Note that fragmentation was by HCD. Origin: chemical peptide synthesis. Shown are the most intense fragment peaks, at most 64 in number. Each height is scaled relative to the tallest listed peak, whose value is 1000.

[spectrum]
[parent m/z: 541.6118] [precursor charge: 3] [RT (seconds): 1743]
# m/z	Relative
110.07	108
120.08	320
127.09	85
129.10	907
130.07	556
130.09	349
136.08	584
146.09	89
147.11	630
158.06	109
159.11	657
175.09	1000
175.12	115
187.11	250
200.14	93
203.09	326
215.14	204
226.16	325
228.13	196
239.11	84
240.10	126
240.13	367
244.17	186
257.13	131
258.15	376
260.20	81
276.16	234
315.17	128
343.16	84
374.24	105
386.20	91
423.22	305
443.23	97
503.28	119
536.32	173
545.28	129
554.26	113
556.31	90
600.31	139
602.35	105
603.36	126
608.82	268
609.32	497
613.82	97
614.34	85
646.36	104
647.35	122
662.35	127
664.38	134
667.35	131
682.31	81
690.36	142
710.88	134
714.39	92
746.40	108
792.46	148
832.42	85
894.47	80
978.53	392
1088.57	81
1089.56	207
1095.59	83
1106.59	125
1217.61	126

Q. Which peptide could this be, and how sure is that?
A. MASVQQGEKQLFEK
Probability correct: 0.99

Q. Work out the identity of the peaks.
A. immonium F at 120.08, y1-H2O at 129.10, y2-NH3 2+ at 130.07, y1-NH3 at 130.09, y1 at 147.11, internal SV-CO at 159.11, a2 at 175.09, internal SV at 187.11, internal VQ-CO at 200.14, b2 at 203.09, internal VQ at 228.13, internal QQ at 257.13, y2-H2O at 258.15, y2 at 276.16, internal SVQ at 315.17, internal EKQ at 386.20, y3 at 423.22, y9-NH3 2+ at 545.28, y10-H2O 2+ at 608.82, y10-NH3 2+ at 609.32, y5-H2O at 646.36, y5-NH3 at 647.35, y11 2+ at 667.35, y12 2+ at 710.88, y13 2+ at 746.40, y6 at 792.46, y8 at 978.53, y9-H2O at 1088.57, y9-NH3 at 1089.56, y9 at 1106.59, y10-NH3 at 1217.61

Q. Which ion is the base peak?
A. m/z 175.09 is assigned as a2, that is, the first 2 residues (MA), charge 1+, minus CO.

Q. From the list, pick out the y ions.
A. y1, y2, y3, y6, y8, y9, y11, y12 and y13.